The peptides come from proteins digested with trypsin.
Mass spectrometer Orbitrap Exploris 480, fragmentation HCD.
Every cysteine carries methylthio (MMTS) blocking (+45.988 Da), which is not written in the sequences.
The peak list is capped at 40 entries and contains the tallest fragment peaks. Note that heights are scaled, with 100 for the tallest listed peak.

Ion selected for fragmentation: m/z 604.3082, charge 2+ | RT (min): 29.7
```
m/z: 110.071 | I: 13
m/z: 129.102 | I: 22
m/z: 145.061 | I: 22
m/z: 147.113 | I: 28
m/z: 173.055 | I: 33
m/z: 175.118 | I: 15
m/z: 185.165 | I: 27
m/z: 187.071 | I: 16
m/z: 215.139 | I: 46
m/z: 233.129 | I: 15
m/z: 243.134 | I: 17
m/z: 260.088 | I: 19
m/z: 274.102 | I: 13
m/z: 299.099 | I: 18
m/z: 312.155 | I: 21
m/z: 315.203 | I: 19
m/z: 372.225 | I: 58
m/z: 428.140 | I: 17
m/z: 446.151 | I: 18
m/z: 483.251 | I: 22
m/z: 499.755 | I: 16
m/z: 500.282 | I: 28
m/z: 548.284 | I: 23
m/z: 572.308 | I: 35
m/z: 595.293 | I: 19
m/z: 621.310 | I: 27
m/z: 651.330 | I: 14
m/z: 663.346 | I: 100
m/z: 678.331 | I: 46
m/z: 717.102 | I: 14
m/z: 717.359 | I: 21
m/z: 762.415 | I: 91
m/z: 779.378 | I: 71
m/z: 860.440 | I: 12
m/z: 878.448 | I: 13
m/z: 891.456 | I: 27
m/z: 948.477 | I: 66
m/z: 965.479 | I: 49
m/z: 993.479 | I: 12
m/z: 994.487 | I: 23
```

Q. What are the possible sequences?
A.
1. EISVTGPPHDR 99%

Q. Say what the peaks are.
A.
110.07 → imm(H)
175.12 → y1
215.14 → a2
243.13 → b2
312.16 → b3-18
621.31 → y5
678.33 → y6
779.38 → y7
860.44 → y8-18
878.45 → y8
965.48 → y9

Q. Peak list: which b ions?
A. b2.

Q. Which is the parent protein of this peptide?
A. Interferon-induced, double-stranded RNA-activated protein kinase (Eif2ak2, Q63184), residues 28 to 38.

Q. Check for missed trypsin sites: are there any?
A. No, none.

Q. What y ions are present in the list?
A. y1, y5, y6, y7, y8 and y9.